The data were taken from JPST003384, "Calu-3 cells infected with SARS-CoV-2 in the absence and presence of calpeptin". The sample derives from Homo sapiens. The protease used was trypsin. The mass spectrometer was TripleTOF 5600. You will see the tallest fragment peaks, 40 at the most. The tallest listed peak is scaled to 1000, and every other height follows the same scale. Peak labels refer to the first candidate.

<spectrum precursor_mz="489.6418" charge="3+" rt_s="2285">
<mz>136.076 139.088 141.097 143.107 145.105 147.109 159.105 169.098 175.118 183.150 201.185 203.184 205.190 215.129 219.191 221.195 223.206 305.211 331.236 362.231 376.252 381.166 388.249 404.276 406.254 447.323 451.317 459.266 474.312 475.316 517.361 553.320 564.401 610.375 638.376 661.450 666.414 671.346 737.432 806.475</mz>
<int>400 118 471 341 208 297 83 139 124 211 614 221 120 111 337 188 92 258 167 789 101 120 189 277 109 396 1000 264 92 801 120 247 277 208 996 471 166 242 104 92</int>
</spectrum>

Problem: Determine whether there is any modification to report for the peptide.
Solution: Yes, an iTRAQ 8-plex tag on the N-terminus and an iTRAQ 8-plex tag on K8.

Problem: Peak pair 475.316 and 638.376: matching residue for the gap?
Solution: The gap amounts to 163.060; the matching residue is tyrosine (Y) at residue mass 163.063.

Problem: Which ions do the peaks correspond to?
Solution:
y(1)	451.32
b(3)	638.38
b(2)	475.32
b(1)	362.23
y(3)	661.45
immonium Y	136.08
a(2)	447.32
y(2)	564.40
tag ion	305.21
a(3)	610.38
y(3)(2+)	331.24
int PA	169.10
b(5)	806.48

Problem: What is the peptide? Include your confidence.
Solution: (itraq8)-GLYPAPLK(itraq8)
Confidence: almost certain

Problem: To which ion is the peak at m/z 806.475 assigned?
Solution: m/z 806.475 represents b(5), namely the first 5 residues (GLYPA), charge 1+.

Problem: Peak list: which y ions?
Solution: y1, y2 and y3.

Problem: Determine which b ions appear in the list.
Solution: b1, b2, b3 and b5.

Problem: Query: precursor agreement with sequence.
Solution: Calculation gives m/z 489.6445, hence an error of -5.6 ppm.